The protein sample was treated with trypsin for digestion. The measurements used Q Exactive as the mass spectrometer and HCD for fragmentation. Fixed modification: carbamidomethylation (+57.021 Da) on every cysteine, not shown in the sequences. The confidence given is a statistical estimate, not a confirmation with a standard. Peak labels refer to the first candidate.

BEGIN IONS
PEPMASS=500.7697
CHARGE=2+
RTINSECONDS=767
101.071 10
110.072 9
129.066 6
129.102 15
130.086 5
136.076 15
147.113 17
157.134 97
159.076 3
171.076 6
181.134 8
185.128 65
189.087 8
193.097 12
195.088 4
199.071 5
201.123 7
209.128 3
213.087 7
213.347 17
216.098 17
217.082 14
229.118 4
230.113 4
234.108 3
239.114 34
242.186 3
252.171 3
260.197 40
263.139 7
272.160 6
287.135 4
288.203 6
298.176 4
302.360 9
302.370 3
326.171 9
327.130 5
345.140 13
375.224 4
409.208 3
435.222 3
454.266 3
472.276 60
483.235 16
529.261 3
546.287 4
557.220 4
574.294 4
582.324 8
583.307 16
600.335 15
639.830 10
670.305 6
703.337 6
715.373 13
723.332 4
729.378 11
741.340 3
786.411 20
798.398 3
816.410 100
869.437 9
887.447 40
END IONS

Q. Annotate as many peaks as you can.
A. 816.410 (y7+) | 157.134 (a2+) | 185.128 (b2+) | 472.276 (y4+) | 887.447 (y8+) | 260.197 (y2+) | 147.113 (y1+) | 583.307 (y5-NH3+) | 600.335 (y5+) | 129.102 (y1-H2O+) | 217.082 (internal-SE) | 345.140 (internal-SEQ) | 729.378 (y6+) | 101.071 (imm. Q) | 326.171 (internal-PDI) | 869.437 (y8-H2O+) | 582.324 (y5-H2O+) | 189.087 (internal-SE-CO) | 201.123 (internal-DI-CO) | 213.087 (internal-PD) | 272.160 (b3+) | 130.086 (y1-NH3+) | 199.071 (internal-SE-H2O) | 327.130 (internal-SEQ-H2O) | 723.332 (b7-H2O+) | 375.224 (y3+) | 229.118 (internal-DI) | 435.222 (y8-H2O++) | 741.340 (b7+) | 454.266 (y4-H2O+) | 798.398 (y7-H2O+) | 159.076 (internal-AS) | 242.186 (y2-H2O+) | 529.261 (b5+)

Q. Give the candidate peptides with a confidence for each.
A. LASEQPDIK (0.99)

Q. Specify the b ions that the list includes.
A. b2, b3, b5 and b7.

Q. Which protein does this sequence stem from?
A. SPOR domain-containing protein (JBJ86_05245, A0AAN5PEV8), residues 388 to 396; the same sequence is also encoded elsewhere (other genes: 1).

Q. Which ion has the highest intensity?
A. m/z 816.410 = y7+; the last 7 residues (SEQPDIK), charge 1+.